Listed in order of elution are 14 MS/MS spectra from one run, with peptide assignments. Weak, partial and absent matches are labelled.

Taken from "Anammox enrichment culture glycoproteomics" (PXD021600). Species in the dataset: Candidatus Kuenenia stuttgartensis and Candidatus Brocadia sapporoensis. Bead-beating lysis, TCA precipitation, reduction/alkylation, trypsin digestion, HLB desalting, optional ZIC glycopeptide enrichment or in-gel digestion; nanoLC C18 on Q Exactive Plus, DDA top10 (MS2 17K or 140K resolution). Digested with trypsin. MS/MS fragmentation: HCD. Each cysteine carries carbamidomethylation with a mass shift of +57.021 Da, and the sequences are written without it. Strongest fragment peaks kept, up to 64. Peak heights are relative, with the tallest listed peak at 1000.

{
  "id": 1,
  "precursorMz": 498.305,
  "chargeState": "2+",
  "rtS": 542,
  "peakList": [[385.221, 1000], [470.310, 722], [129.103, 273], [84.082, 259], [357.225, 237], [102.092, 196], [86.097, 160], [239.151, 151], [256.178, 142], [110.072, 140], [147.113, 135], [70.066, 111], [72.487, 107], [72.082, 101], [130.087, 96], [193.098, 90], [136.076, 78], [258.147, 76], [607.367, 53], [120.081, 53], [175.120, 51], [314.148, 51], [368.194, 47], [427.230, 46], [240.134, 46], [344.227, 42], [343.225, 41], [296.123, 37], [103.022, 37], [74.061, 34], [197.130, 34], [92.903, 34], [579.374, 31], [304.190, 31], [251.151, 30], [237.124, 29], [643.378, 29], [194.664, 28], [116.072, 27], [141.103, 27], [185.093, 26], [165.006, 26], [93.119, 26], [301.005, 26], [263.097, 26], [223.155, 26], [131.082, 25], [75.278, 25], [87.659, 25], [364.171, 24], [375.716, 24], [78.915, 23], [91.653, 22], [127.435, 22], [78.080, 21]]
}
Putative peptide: not identified

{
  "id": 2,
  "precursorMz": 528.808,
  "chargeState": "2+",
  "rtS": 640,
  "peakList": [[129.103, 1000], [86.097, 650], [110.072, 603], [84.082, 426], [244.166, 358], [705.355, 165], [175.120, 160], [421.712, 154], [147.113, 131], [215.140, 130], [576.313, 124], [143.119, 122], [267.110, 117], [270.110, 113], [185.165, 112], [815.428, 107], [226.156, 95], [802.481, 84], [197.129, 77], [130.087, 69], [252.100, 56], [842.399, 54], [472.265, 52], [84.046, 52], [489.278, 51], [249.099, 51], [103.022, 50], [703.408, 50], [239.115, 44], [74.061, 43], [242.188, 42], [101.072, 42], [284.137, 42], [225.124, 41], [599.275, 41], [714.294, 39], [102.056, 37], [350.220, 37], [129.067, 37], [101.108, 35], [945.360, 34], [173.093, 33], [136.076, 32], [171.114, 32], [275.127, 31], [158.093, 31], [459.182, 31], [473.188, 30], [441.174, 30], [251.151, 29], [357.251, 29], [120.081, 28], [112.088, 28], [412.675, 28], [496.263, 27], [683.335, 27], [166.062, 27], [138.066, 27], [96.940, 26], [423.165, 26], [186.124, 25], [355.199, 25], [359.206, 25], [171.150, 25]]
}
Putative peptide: LKENNTLPK
Estimated confidence: favoured
Runners-up: -
Peak identities:
* 147.113 = y1
* 244.166 = y2
* 357.251 = y3
* 815.428 = y7
* 472.265 = y8^2
* 242.188 = b2
* 129.103 = y1-H2O
* 130.087 = y1-NH3
* 226.156 = y2-H2O
* 683.335 = b6-NH3
* 459.182 = internal-ENNT
* 74.061 = imm T
* 84.046 = imm E-H2O
* 84.082 = imm K-NH3
* 86.097 = imm L/I
* 101.108 = imm K
* 102.056 = imm E
Further peaks fit a co-eluting peptide: VIHESSNLR (2+, m/z 527.79): y1 175.120, b3 350.220, y4 489.278, y5 576.313, y6 705.355

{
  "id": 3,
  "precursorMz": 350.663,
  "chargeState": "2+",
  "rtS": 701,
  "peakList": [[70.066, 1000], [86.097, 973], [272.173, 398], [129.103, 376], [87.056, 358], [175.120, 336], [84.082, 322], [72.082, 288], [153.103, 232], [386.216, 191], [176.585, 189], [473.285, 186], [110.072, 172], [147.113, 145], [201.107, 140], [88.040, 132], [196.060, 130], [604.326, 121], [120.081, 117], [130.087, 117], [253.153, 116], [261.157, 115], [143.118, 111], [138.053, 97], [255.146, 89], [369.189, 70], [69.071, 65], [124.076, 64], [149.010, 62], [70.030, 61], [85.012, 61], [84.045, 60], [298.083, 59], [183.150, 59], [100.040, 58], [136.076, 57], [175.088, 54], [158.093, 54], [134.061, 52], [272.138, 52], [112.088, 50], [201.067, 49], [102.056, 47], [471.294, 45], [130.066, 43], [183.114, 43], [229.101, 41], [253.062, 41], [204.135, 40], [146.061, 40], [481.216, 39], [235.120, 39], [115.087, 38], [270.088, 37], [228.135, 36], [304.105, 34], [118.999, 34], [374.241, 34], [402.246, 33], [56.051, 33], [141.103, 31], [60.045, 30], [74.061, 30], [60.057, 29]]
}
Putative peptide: no reliable match

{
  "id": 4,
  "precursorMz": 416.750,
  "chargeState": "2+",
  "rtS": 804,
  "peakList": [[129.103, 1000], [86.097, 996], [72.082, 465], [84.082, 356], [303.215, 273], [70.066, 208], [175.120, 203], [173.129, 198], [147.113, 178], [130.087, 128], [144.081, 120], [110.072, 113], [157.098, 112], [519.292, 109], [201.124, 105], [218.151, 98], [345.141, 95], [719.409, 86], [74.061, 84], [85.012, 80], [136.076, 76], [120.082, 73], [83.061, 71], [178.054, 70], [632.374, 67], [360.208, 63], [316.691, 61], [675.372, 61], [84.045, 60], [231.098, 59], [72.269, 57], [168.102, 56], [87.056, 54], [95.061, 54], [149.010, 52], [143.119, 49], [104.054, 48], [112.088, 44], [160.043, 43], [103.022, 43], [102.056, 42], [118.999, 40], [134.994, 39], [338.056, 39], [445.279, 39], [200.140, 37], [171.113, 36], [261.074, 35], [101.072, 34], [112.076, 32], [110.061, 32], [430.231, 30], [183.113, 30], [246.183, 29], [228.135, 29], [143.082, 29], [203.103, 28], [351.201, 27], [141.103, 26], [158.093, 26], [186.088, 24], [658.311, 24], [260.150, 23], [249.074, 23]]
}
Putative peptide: unidentified

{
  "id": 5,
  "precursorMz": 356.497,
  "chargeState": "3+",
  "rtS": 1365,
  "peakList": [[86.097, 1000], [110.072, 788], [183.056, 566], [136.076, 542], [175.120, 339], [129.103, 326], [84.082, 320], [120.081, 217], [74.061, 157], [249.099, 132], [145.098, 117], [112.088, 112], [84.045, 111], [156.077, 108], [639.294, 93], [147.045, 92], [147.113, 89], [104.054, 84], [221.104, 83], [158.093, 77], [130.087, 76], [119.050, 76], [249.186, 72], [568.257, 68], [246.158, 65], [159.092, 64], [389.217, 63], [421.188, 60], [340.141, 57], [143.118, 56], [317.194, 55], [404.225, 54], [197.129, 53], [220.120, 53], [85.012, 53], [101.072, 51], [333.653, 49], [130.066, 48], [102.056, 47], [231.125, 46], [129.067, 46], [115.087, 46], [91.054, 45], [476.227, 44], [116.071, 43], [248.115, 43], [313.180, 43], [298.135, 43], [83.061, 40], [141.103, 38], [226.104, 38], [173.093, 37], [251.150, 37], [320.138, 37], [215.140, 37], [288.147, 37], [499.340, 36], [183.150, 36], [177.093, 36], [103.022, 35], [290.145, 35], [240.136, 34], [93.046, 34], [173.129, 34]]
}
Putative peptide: YQHAFMDR
Estimated confidence: probable
Runners-up: -
Peak identities:
* 175.120 = y1
* 290.145 = y2
* 421.188 = y3
* 568.257 = y4
* 639.294 = y5
* 158.093 = y1-NH3
* 84.045 = imm Q-NH3
* 101.072 = imm Q
* 104.054 = imm M
* 110.072 = imm H
* 112.088 = imm R-NH3
* 120.081 = imm F
* 136.076 = imm Y

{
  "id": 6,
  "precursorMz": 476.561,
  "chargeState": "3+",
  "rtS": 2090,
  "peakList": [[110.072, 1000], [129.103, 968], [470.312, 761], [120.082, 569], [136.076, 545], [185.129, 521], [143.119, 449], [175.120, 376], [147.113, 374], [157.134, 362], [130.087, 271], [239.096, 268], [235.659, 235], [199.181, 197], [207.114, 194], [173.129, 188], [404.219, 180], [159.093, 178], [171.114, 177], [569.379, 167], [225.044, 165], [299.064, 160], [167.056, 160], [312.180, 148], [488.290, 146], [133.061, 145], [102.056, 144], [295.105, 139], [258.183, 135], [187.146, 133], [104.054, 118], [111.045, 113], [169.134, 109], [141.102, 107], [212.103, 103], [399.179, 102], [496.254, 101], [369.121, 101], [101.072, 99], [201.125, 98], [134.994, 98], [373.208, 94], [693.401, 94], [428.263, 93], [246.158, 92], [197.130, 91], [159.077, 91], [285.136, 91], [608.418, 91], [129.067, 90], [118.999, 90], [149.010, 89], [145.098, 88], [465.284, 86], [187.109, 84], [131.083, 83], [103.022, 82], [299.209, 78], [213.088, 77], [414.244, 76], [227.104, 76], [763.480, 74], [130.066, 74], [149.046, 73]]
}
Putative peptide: no reliable match

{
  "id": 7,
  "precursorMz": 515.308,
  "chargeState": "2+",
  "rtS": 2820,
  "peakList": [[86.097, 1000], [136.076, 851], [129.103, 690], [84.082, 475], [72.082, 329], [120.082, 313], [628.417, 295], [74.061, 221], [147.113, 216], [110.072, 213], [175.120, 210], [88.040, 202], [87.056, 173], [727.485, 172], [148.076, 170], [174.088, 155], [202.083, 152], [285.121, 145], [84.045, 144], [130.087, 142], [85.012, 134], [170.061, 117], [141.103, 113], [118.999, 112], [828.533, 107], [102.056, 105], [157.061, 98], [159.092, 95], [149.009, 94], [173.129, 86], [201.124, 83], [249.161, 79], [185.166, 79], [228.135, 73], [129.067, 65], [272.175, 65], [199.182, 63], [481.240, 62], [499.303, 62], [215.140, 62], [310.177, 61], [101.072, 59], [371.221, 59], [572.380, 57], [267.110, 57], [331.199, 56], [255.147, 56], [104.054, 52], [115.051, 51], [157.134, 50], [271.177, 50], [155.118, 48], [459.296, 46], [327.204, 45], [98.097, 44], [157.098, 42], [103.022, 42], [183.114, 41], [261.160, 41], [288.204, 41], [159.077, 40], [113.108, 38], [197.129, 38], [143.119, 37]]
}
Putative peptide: NSTVINIIR
Estimated confidence: probable
Runners-up: -
Peak identities:
* 175.120 = y1
* 288.204 = y2
* 628.417 = y5
* 727.485 = y6
* 828.533 = y7
* 202.083 = b2
* 271.177 = y2-NH3
* 285.121 = b3-H2O
* 87.056 = a1
* 174.088 = a2
* 327.204 = internal-VIN
* 72.082 = imm V
* 74.061 = imm T
* 86.097 = imm L/I

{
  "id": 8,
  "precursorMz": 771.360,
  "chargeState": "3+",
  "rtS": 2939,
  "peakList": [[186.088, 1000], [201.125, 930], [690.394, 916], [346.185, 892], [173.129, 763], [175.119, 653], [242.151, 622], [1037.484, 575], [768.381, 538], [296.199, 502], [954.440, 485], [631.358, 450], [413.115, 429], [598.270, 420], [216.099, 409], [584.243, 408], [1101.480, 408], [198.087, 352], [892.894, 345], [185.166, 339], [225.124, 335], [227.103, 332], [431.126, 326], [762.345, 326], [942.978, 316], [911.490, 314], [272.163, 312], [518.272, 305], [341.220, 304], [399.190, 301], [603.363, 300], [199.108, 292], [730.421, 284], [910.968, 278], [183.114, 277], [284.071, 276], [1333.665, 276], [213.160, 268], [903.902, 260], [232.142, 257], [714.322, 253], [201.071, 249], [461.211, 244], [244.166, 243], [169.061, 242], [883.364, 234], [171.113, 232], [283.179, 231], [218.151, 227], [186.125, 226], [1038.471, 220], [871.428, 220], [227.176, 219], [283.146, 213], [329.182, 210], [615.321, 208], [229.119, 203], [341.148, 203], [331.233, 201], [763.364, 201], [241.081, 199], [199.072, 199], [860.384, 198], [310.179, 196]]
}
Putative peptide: ISIQSPENQDVM[+15.9949]GEGLHDNGR
Estimated confidence: probable
Runners-up: -
Peak identities:
* 175.119 = y1
* 232.142 = y2
* 346.185 = y3
* 461.211 = y4
* 598.270 = y5
* 768.381 = y7
* 954.440 = y9
* 1101.480 = y10
* 201.125 = b2
* 1037.484 = y10-CH4SO
* 183.114 = b2-H2O
* 296.199 = b3-H2O
* 173.129 = a2
* 329.182 = internal-SIQ
* 341.148 = internal-PEN

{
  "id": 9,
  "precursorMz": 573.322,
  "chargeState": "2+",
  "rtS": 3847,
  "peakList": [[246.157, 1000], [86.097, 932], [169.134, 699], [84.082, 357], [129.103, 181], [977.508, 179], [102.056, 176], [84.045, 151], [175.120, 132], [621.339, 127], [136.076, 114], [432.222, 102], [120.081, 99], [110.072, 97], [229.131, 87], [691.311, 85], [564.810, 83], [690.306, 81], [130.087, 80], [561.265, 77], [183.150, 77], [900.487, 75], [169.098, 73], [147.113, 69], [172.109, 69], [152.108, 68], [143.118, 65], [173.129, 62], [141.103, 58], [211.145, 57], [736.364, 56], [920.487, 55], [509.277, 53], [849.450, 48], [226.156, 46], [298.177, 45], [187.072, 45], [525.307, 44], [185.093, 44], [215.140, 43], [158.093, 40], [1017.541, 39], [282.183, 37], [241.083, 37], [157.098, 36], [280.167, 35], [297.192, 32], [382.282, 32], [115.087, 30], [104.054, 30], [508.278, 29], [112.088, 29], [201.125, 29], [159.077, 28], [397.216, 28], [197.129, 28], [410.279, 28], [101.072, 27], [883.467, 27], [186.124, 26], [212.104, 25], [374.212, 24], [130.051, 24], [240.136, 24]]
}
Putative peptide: no reliable match

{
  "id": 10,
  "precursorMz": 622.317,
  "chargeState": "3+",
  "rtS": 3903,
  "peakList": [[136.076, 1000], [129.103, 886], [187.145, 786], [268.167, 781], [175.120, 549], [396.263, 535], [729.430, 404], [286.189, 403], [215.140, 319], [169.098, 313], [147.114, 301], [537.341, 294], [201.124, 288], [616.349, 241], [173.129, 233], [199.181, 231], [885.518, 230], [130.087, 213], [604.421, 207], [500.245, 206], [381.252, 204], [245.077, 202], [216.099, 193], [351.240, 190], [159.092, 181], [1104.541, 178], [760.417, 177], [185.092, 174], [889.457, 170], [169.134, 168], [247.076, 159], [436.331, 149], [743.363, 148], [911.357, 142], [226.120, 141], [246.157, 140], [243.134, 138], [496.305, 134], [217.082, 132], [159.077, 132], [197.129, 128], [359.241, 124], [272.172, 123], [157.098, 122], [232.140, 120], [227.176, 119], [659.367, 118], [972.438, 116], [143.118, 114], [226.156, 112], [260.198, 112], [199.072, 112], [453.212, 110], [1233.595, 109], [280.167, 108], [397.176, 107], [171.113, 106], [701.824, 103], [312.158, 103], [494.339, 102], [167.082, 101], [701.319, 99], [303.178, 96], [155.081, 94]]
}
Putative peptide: none found

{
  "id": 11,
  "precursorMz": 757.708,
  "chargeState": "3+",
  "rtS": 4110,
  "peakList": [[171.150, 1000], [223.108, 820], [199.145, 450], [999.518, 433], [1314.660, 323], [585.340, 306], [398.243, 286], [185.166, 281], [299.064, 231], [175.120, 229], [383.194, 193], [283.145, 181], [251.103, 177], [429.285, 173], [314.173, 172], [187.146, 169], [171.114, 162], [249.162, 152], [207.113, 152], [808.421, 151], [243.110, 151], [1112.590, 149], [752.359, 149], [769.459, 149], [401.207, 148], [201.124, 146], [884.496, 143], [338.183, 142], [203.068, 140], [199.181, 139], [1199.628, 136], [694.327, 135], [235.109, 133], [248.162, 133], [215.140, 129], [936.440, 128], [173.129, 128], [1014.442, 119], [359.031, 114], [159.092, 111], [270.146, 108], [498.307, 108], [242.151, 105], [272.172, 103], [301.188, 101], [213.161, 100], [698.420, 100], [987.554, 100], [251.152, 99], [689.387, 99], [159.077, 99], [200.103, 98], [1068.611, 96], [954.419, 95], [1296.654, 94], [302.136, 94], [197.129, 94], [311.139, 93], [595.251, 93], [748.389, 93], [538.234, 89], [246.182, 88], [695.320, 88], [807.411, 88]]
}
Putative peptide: SYYNQMAQANLGNKVDEVVK
Estimated confidence: uncertain
Runners-up: -
Peak identities:
* 246.182 = y2
* 173.129 = y3^2
* 987.554 = y9
* 808.421 = y15^2
* 251.103 = b2
* 223.108 = a2

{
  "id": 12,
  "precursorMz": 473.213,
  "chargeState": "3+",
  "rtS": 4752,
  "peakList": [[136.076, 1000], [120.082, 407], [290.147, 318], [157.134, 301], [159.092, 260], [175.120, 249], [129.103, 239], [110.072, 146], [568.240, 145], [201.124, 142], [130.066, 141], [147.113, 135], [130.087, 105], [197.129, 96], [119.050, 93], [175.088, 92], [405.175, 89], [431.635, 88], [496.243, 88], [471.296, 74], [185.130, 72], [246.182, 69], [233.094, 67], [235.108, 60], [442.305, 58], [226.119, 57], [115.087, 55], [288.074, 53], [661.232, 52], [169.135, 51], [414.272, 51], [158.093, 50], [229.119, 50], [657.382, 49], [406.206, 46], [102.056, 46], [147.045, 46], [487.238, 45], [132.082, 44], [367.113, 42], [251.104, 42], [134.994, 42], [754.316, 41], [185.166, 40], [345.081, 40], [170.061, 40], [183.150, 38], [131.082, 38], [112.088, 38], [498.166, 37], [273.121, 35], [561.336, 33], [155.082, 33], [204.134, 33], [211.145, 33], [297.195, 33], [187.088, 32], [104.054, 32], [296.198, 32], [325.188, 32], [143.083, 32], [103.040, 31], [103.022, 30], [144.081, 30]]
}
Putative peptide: SLYNWWYDDR
Estimated confidence: probable
Runners-up: -
Peak identities:
* 175.120 = y1
* 290.147 = y2
* 405.175 = y3
* 568.240 = y4
* 754.316 = y5
* 201.124 = b2
* 158.093 = y1-NH3
* 273.121 = y2-NH3
* 112.088 = imm R-NH3
* 136.076 = imm Y
* 159.092 = imm W

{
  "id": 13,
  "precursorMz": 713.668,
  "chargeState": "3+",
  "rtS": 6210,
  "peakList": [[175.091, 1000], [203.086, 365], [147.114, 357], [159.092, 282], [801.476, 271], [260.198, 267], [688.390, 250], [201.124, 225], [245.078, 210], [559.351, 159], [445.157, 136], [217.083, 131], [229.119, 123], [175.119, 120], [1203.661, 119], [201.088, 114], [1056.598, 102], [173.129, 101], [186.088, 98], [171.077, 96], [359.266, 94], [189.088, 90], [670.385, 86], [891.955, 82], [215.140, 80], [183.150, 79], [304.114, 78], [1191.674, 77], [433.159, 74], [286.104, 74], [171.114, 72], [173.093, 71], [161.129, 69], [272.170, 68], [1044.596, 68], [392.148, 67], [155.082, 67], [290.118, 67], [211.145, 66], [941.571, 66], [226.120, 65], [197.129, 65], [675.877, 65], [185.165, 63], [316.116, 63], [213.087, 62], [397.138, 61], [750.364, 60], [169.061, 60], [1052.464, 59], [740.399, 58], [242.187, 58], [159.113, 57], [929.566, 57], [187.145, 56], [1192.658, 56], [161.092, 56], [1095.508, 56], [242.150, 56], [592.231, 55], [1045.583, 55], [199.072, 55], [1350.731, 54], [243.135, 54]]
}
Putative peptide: unassigned

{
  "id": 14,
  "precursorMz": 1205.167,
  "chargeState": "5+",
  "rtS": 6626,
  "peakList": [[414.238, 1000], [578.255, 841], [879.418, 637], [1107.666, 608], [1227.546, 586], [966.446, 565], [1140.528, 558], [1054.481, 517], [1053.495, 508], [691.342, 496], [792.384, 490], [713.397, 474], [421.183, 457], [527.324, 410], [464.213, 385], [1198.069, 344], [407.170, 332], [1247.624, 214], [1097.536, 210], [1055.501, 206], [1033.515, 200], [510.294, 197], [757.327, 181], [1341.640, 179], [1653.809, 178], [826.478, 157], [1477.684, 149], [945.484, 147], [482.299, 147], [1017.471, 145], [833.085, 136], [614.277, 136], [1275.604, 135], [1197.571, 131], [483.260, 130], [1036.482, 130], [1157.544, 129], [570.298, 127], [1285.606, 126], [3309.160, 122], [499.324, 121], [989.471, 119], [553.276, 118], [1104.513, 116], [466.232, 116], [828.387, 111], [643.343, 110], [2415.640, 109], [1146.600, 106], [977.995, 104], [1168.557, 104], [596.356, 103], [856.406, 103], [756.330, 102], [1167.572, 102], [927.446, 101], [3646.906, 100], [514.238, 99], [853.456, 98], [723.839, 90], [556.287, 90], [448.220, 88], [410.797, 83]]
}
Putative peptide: unidentified